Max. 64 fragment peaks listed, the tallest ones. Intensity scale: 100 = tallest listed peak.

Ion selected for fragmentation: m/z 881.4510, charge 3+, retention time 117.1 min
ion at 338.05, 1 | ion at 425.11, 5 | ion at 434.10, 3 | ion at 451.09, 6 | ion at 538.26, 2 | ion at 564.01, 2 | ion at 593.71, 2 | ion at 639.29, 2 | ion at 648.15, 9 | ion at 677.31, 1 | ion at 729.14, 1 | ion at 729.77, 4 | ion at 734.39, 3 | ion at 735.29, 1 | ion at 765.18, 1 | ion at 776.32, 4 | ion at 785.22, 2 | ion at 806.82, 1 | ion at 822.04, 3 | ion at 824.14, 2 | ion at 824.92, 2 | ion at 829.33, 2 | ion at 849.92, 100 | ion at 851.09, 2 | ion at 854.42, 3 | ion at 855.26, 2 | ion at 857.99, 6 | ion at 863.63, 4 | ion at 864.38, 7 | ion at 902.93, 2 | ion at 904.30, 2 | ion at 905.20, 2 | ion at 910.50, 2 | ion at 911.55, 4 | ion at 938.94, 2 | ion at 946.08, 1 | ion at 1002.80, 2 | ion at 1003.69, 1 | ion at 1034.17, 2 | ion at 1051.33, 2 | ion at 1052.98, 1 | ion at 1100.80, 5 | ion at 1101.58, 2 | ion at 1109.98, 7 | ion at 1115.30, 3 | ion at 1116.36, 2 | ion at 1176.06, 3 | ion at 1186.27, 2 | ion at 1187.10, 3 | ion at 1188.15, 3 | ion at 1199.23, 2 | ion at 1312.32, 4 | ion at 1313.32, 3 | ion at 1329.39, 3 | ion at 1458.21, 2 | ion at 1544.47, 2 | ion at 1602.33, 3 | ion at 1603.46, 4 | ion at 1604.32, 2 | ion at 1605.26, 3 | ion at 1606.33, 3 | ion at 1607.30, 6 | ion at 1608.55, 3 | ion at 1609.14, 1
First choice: (+304.21)-EAVNANPDAPALTYSGQTLSYR [90%]
Modifications: a TMTpro tag on the N-terminus | Elemental formula: C109[13C]7H181N29[15N]2O39 | Monoisotopic mass: 2641.3308 Da | Mass error: +0.1 ppm | Share of listed intensity explained: 8% | Backbone bonds with an ion: 6 of 21 | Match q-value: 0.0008 | Measured neutral mass: 2641.331 Da
Explained peaks: 425.11 is y3, 911.55 is y8, 1115.30 is b8, 434.10 is b1, 734.39 is b12^2, 822.04 is y15^2, 1116.36 is b8+i

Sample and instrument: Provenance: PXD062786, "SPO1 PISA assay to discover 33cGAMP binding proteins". The sample was sourced from Bacillus phage SPO1. Sample conditions: material: phage-infected cell lysate; extract: soluble protein after heat treatment (PISA); multiplexed conditions: buffer control, 3′3′-cGAMP 200 µM, 3′3′-cGG 200 µM; heat gradient 48–58 °C. For digestion, trypsin was used. Acquired on Orbitrap Eclipse with CID. MS2 resolution: low (0.5 m/z tolerance).